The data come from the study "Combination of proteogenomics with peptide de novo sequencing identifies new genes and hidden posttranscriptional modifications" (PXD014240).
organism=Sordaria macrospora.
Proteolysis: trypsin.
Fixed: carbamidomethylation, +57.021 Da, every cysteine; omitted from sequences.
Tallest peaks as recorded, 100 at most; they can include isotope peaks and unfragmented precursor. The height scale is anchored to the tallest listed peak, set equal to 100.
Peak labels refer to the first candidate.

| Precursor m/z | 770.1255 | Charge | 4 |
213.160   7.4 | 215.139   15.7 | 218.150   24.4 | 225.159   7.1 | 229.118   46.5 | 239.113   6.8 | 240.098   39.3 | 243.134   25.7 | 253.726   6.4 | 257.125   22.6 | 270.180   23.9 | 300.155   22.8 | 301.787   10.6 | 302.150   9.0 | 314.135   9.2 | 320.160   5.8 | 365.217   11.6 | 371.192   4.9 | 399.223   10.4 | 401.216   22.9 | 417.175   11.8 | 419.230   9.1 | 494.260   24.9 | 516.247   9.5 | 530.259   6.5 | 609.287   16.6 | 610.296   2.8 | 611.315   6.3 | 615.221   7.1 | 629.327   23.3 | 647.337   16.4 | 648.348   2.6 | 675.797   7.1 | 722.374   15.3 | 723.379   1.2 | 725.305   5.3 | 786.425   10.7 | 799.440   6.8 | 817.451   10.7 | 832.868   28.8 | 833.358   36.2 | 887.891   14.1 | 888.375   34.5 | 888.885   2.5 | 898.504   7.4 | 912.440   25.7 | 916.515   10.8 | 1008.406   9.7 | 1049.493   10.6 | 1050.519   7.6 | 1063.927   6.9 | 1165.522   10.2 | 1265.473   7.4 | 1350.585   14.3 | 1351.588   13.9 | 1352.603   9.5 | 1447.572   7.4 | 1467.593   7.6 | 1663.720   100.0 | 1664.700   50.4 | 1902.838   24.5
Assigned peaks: 218.150 -> y2 | 365.217 -> y3 | 494.260 -> y4 | 609.287 -> y5 | 722.374 -> y6 | 912.440 -> y7 | 1049.493 -> y8 | 1350.585 -> y11 | 675.797 -> y11++ | 1663.720 -> y14 | 229.118 -> b2 | 300.155 -> b3 | 647.337 -> b6 | 817.451 -> b8 | 916.515 -> b9 | 516.247 -> y8-H2O++ | 887.891 -> y15-NH3++ | 1902.838 -> y16-NH3 | 530.259 -> b5-H2O | 629.327 -> b6-H2O | 799.440 -> b8-H2O | 898.504 -> b9-H2O | 213.160 -> internal VI | 215.139 -> internal LE-CO | 243.134 -> internal LE | 257.125 -> internal QQ | 270.180 -> internal VIG | 302.150 -> internal AFT-H2O | 314.135 -> internal PTD | 320.160 -> internal AFT | 371.192 -> internal LEQ | 399.223 -> internal GVLE | 419.230 -> internal AFTV | 615.221 -> internal PTDGED | 610.296 -> y5 isotope | 723.379 -> y6 isotope | 1351.588 -> y11 isotope | 1352.603 -> y11 2nd isotope
Possible identities: {"LDAFTVIGVLEQQPTDGEDHW(kyn)LDEFAK": "90%"}
Chemical formula: C138H205N33O47
Intensity explained: 65%
Cleavages seen: 14 of 26
Protein match: BTB domain-containing protein (SMACR_07310, A0A8S8ZHR1)